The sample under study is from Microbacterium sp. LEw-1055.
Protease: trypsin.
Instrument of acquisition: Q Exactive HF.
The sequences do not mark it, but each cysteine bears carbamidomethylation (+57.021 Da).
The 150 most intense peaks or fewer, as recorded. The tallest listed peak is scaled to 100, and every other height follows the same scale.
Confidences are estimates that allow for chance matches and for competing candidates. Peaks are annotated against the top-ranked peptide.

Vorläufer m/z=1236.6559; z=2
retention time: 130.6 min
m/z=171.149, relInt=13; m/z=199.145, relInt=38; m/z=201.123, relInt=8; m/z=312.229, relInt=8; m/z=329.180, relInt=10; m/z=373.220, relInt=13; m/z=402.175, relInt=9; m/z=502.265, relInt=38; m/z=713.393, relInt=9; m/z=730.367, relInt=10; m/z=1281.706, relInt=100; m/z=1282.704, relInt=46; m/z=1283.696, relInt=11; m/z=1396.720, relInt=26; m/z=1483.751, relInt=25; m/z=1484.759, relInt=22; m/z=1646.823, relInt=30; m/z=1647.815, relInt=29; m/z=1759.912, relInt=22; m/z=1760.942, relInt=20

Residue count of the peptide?
21 residues in total.

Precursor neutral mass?
Taking the proton mass 1.00728 off the m/z and then multiplying by 2 gives 2471.297 Da.

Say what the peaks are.
y3 +PTR 373.220, y4 +E 502.265, y6 +LD 730.367, y11 1281.706, y12 +D 1396.720, y13 +S 1483.751, y14 +Y 1646.823, y15 +L 1759.912, b2 +VV 199.145, b3 +L 312.229, b6 +SQW 713.393, a2 171.149, internal LS 201.123, internal LSQ 329.180, internal SQW 402.175, y11 isotope 1282.704, y13 isotope 1484.759, y14 isotope 1647.815

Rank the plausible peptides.
#1 VVLSQWLYSDPEVLILDEPTR (prob. 99%)

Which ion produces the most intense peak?
The peak at m/z 1281.706 is assigned to y11, which represents the last 11 residues (PEVLILDEPTR), charge 1+.